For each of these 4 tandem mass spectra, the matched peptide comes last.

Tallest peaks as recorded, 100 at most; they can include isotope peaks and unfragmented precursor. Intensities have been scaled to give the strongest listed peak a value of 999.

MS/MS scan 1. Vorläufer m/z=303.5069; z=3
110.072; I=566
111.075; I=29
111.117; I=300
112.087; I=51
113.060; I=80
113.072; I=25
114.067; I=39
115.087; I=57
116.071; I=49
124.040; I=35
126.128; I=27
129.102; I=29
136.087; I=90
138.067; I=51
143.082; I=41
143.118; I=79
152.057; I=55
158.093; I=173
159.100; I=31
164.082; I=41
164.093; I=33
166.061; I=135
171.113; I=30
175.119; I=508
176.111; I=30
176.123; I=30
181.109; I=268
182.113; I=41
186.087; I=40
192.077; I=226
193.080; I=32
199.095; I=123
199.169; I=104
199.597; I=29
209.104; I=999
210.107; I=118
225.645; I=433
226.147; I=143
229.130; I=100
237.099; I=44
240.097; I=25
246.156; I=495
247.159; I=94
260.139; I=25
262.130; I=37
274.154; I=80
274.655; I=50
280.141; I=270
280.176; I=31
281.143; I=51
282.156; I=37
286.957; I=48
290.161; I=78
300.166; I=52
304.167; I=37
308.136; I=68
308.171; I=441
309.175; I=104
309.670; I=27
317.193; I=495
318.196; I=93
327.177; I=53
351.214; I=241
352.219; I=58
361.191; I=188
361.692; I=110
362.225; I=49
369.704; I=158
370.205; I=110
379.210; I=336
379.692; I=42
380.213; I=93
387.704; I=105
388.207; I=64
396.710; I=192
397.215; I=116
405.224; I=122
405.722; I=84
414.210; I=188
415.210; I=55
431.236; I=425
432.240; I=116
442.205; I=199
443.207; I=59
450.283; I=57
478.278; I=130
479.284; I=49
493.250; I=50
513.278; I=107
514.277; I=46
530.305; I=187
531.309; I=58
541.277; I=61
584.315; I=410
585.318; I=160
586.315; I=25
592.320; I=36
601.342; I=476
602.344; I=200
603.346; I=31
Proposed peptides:
1. VAHAVNAAR (prob. 99%)
Fragment matches: 175.12 y1, 246.16 y2, 317.19 y3, 159.10 y3^2, 431.24 y4, 530.31 y5, 601.34 y6, 369.70 y7^2, 405.22 y8^2, 171.11 b2, 308.17 b3, 379.21 b4, 478.28 b5, 592.32 b6, 158.09 y1-NH3, 229.13 y2-NH3, 300.17 y3-NH3, 414.21 y4-NH3, 513.28 y5-NH3, 584.32 y6-NH3, 361.19 y7-NH3^2, 396.71 y8-NH3^2, 290.16 b3-H2O, 143.12 a2, 280.18 a3, 351.21 a4, 450.28 a5, 115.09 int(AA-CO), 143.08 int(AA), 181.11 int(AH-CO), 186.09 int(NA), 209.10 int(AH), 280.14 int(AHA), 110.07 immonium H, 112.09 immonium R-NH3, 111.08 immonium H 13C, 176.12 y1 13C, 182.11 int(AH-CO) 13C, 210.11 int(AH) 13C, 247.16 y2 13C, 281.14 int(AHA) 13C, 309.18 b3 13C, 318.20 y3 13C, 352.22 a4 13C, 361.69 y7-NH3^2 13C, 370.21 y7^2 13C, 380.21 b4 13C, 397.22 y8-NH3^2 13C, 405.72 y8^2 13C, 415.21 y4-NH3 13C, 432.24 y4 13C, 479.28 b5 13C, 514.28 y5-NH3 13C, 531.31 y5 13C, 585.32 y6-NH3 13C, 602.34 y6 13C, 603.35 y6 13C2

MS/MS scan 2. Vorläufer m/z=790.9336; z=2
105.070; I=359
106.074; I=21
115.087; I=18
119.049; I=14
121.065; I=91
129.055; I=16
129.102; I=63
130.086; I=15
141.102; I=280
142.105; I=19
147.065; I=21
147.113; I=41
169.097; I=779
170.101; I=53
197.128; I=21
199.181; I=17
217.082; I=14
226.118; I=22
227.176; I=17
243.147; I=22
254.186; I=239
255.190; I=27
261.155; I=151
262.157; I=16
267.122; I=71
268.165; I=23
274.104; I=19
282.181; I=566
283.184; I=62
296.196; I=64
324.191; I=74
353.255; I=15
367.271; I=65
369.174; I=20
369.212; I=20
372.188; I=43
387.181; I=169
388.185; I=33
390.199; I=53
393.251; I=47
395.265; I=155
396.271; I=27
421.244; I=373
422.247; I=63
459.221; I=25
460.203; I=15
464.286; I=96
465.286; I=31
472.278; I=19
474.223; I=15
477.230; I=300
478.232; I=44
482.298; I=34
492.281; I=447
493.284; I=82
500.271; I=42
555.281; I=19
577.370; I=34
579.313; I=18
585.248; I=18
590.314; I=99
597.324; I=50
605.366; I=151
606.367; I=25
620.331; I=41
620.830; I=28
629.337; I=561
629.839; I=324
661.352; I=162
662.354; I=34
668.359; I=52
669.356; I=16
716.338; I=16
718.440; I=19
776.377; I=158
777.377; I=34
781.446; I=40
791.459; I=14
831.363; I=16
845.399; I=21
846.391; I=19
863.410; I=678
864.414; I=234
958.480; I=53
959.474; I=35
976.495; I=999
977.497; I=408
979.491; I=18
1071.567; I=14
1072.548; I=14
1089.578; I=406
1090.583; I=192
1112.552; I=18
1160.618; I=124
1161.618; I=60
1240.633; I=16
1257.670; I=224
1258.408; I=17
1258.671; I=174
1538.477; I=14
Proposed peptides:
1. (-17.03)-QLVPAILSDALSENK (prob. 99%)
Fragment matches: 147.11 y1, 261.16 y2, 390.20 y3, 477.23 y4, 590.31 y5, 661.35 y6, 776.38 y7, 863.41 y8, 976.50 y9, 1089.58 y10, 1160.62 y11, 1257.67 y12, 629.34 y12^2, 324.19 b3, 421.24 b4, 492.28 b5, 605.37 b6, 129.10 y1-H2O, 130.09 y1-NH3, 243.15 y2-H2O, 372.19 y3-H2O, 459.22 y4-H2O, 460.20 y4-NH3, 845.40 y8-H2O, 846.39 y8-NH3, 958.48 y9-H2O, 1071.57 y10-H2O, 1072.55 y10-NH3, 1240.63 y12-NH3, 620.33 y12-H2O^2, 197.13 a2, 296.20 a3, 393.25 a4, 464.29 a5, 577.37 a6, 141.10 int(PA-CO), 169.10 int(PA), 199.18 int(IL-CO), 217.08 int(SE), 227.18 int(IL), 268.17 int(VPA), 274.10 int(SDA), 282.18 int(PAI), 395.27 int(PAIL), 482.30 int(PAILS), 597.32 int(PAILSD), 142.11 int(PA-CO) 13C, 170.10 int(PA) 13C, 262.16 y2 13C, 283.18 int(PAI) 13C, 396.27 int(PAIL) 13C, 422.25 b4 13C, 465.29 a5 13C, 478.23 y4 13C, 493.28 b5 13C, 606.37 b6 13C, 620.83 y12-H2O^2 13C, 629.84 y12^2 13C, 662.35 y6 13C, 777.38 y7 13C, 864.41 y8 13C, 977.50 y9 13C, 1090.58 y10 13C, 1161.62 y11 13C, 1258.67 y12 13C

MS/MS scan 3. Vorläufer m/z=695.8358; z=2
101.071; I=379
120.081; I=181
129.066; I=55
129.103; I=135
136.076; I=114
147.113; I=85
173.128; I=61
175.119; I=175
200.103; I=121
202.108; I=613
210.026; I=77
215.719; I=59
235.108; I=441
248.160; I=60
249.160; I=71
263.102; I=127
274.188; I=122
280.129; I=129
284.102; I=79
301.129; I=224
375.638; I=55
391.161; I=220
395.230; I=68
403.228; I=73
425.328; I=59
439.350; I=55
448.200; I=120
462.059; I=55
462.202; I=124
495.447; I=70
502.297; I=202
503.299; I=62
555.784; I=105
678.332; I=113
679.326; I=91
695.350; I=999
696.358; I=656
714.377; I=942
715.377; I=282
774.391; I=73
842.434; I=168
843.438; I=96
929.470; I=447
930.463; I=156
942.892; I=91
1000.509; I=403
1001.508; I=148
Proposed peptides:
1. DFQASQPDVEVR (prob. 99%)
Fragment matches: 175.12 y1, 274.19 y2, 403.23 y3, 502.30 y4, 714.38 y6, 842.43 y7, 929.47 y8, 1000.51 y9, 263.10 b2, 391.16 b3, 462.20 b4, 555.78 y10-H2O^2, 235.11 a2, 200.10 int(QA), 101.07 immonium Q, 120.08 immonium F, 503.30 y4 13C, 715.38 y6 13C, 843.44 y7 13C, 1001.51 y9 13C

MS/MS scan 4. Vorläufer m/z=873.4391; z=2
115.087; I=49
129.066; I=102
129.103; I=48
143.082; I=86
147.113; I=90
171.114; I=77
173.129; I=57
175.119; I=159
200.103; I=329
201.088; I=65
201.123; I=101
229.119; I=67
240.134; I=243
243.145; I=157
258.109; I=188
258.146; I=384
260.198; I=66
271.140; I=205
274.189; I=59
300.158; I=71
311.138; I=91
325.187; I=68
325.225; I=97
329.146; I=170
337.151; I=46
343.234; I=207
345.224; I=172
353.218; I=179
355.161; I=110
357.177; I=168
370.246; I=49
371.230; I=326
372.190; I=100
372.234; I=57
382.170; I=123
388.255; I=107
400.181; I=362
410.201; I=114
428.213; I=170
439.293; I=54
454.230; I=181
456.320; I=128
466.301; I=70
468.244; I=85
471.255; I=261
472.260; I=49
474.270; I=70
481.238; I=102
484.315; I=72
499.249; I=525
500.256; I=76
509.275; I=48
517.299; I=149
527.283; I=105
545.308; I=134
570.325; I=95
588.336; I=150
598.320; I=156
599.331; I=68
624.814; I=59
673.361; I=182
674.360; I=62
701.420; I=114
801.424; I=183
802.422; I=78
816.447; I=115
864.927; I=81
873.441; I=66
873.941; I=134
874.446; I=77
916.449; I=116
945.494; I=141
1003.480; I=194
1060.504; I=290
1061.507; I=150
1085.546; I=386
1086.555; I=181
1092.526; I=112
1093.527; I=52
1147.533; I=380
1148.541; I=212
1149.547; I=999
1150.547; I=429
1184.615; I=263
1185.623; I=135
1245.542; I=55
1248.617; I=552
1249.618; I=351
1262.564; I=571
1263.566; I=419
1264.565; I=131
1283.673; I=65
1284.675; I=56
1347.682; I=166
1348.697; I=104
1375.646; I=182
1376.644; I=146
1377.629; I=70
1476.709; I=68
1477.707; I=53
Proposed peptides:
1. LGSLLDSGSDQGAAEAVR (prob. 99%)
Fragment matches: 175.12 y1, 274.19 y2, 345.22 y3, 474.27 y4, 545.31 y5, 673.36 y7, 801.42 y8, 916.45 y9, 1003.48 y10, 1060.50 y11, 1147.53 y12, 1262.56 y13, 1375.65 y14, 171.11 b2, 258.15 b3, 371.23 b4, 484.32 b5, 599.33 b6, 1245.54 y13-NH3, 240.13 b3-H2O, 353.22 b4-H2O, 466.30 b5-H2O, 343.23 a4, 456.32 a5, 864.93 prec-NH3^2, 873.44 prec^2, 200.10 int(GAA), 300.16 int(EAV), 329.15 int(GAAE), 372.23 b4 13C, 674.36 y7 13C, 802.42 y8 13C, 873.94 prec^2 13C, 874.45 prec^2 13C2, 1061.51 y11 13C, 1148.54 y12 13C, 1263.57 y13 13C, 1264.57 y13 13C2, 1376.64 y14 13C

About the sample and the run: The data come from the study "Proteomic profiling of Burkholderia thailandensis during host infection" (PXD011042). Species listed for the study: Homo sapiens and Burkholderia thailandensis. The digestion used trypsin. Acquisition instrument: Q Exactive.